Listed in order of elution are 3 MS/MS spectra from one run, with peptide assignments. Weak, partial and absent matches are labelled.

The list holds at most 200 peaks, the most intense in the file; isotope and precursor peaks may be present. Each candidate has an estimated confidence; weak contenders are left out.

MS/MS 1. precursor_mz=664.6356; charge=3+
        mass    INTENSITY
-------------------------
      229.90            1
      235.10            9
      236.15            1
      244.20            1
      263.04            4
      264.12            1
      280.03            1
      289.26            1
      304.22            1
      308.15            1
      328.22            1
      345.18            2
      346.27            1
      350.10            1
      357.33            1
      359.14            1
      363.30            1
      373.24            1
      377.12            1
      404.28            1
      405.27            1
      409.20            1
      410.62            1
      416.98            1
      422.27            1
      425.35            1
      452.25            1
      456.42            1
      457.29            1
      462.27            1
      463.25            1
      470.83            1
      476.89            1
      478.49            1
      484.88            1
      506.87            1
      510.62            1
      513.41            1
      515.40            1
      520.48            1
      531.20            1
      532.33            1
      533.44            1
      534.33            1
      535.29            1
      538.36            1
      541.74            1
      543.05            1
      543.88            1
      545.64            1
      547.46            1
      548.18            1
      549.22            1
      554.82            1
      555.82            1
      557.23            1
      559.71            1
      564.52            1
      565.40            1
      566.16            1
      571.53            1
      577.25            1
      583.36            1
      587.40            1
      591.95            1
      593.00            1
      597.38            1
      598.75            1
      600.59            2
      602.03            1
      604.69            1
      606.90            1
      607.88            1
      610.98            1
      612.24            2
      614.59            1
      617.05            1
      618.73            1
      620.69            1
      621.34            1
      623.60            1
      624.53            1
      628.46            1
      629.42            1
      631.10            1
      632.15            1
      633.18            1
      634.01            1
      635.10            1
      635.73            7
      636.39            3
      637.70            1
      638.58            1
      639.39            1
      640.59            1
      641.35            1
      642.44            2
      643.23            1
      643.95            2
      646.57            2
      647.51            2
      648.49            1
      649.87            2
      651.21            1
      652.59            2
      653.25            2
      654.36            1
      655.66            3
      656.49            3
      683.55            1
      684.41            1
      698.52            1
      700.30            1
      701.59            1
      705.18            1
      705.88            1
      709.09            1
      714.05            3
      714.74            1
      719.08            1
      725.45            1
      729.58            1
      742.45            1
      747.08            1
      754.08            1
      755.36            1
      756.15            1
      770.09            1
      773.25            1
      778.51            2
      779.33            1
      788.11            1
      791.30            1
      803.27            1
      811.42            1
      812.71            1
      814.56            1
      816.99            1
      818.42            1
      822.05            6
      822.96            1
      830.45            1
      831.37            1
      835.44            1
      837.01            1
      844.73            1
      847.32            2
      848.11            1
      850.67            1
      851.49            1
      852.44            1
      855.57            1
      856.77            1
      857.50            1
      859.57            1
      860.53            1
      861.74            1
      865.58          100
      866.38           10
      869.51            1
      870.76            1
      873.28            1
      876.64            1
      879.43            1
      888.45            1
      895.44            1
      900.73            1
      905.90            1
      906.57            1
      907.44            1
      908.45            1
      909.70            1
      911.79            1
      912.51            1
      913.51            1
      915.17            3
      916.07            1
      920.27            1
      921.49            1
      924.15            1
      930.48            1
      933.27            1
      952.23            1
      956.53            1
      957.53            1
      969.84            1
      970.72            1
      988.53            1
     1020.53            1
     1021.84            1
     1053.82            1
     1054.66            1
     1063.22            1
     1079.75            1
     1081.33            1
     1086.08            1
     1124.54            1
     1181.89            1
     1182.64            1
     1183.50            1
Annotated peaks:
  649.87 y10(2+)
  714.05 y11(2+) +Q
  778.51 y12(2+) +E
  822.05 y13(2+) +S
  865.58 y14(2+) +S
  915.17 y15(2+) +V
  263.04 b2 +YV
  235.10 a2
Putative IDs:
1. YVSSEQVSEEEINH[+57.0215]ER [30%]
2. YVSSEQVSEEEINHE[+57.0215]R [5%]

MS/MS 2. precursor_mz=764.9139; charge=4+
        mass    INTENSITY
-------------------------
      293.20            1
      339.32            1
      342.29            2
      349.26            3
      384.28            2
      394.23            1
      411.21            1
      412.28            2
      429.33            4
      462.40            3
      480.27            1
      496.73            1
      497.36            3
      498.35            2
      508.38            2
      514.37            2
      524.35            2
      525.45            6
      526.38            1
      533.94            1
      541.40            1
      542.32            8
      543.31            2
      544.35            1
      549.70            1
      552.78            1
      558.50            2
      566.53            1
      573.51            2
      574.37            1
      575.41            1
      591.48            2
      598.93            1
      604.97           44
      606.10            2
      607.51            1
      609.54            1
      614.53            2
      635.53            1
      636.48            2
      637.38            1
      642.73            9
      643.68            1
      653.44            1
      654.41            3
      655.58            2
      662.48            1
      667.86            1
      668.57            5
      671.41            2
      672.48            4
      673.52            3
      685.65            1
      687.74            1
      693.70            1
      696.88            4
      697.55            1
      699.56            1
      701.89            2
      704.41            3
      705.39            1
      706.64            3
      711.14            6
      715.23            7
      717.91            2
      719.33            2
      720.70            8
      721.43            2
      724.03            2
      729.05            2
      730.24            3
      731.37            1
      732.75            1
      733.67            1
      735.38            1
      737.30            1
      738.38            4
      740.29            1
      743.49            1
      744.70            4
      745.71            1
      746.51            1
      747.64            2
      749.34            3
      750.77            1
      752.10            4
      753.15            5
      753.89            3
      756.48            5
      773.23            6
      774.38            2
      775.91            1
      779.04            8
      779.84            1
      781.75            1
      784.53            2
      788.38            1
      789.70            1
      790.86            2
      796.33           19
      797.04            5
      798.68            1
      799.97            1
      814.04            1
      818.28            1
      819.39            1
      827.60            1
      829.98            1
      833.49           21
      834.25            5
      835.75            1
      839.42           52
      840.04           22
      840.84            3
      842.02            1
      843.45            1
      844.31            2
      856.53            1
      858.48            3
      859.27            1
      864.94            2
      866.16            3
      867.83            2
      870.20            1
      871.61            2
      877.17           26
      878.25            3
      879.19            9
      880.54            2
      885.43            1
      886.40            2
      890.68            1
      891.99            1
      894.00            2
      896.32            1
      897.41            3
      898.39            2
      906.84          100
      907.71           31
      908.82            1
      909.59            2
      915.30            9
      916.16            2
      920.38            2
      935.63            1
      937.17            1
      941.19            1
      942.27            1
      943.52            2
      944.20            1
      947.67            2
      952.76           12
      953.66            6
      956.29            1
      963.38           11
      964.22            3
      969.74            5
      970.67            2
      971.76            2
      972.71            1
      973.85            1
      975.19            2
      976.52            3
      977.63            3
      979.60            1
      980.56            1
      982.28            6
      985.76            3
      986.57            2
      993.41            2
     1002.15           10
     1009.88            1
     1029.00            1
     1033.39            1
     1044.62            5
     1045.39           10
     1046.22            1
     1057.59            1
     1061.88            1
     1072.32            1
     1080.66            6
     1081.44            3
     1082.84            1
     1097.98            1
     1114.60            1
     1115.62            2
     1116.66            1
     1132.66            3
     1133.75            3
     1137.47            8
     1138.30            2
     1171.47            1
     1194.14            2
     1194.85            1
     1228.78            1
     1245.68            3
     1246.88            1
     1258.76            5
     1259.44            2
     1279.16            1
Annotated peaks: -
Putative IDs: unknown

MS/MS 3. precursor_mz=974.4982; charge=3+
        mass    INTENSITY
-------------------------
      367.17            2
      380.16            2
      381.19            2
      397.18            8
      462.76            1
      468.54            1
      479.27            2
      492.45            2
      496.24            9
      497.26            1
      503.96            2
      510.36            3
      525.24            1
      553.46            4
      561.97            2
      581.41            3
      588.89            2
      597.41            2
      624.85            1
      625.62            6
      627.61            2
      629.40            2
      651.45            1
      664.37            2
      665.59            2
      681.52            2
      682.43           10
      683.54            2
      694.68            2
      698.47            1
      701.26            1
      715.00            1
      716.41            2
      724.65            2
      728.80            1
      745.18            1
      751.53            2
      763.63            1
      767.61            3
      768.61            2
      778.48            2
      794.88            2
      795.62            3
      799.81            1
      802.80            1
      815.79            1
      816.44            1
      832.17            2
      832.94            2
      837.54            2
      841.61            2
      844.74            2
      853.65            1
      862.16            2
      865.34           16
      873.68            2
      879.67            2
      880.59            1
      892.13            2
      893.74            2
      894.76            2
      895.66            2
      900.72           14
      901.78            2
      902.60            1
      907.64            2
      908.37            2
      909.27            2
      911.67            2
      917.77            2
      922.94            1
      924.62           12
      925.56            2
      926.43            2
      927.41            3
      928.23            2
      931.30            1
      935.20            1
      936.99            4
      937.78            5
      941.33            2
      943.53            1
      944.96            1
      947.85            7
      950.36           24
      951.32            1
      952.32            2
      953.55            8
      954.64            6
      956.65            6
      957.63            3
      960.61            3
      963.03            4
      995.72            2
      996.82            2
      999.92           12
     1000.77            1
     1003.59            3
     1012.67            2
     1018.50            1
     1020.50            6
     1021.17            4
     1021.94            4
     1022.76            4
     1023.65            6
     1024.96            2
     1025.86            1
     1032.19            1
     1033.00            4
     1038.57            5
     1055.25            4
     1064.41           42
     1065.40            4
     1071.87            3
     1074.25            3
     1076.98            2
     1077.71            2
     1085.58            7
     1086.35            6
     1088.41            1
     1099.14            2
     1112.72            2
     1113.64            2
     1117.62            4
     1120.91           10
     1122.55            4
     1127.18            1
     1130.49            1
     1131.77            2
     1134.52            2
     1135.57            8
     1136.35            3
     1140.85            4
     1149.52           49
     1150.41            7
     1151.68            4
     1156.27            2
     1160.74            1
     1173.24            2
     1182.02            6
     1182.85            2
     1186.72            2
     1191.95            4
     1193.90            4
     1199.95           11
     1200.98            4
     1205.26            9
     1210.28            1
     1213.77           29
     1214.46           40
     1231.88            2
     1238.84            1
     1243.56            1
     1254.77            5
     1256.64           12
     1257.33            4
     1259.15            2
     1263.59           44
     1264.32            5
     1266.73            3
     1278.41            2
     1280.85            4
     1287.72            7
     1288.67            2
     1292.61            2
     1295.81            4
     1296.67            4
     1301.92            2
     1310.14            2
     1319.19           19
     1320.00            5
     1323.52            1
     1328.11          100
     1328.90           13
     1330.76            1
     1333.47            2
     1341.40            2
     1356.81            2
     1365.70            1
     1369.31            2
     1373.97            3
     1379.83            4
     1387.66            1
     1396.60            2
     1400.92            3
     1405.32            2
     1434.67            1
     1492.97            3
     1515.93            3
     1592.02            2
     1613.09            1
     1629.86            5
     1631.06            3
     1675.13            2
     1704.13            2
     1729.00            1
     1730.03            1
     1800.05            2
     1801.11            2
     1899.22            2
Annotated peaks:
  510.36 y4
  581.41 y5 +A
  841.61 y7 +M[+15.9949]L
  956.65 y8 +D
  1186.72 y10 +DD
  1287.72 y11 +T
  1400.92 y12 +L
  1515.93 y13 +D
  1629.86 y14 +N
  865.34 y15(2+) +V
  900.72 y16(2+) +A
  950.36 y17(2+) +V
  999.92 y18(2+) +V
  1064.41 y19(2+) +E
  1120.91 y20(2+) +L
  1149.52 y21(2+) +G
  1213.77 y22(2+) +E
  1263.59 y23(2+) +V
  1328.11 y24(2+) +E
  397.18 b3 +[+26.0157]-IQE
  496.24 b4 +V
  682.43 b6 +EG
  795.62 b7 +L
  924.62 b8 +E
  1023.65 b9 +V
  1122.55 b10 +V
  1193.90 b11 +A
  497.26 b4 isotope
  683.54 b6 isotope
  925.56 b8 isotope
  957.63 y8 isotope
  1288.67 y11 isotope
Putative IDs:
1. [+26.0157]-IQEVEGLEVVAVNDLTDDDM[+15.9949]LAHLLK [85%]
Mods: an acetaldehyde adduct on the N-terminus and oxidation on M20; Backbone bonds with an ion: 19 of 25; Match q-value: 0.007; Residues the ladder does not order: I1-Q2, M20-L21, H23-K26

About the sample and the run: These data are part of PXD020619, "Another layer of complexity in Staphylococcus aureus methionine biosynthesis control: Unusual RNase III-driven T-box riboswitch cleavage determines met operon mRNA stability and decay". Source organism: Staphylococcus aureus subsp. aureus str. Newman. Recorded for this sample: strain: Newman; material: cells; medium: chemically defined medium without methionine; treatment: methionine addition after methionine deprivation; dose: 10 mM methionine; time: 60 min after methionine addition; method: Orbitrap Elite, label-free. The peptides come from proteins digested with trypsin. Frag. method: CID. Fragment m/z values are accurate only to about 0.5.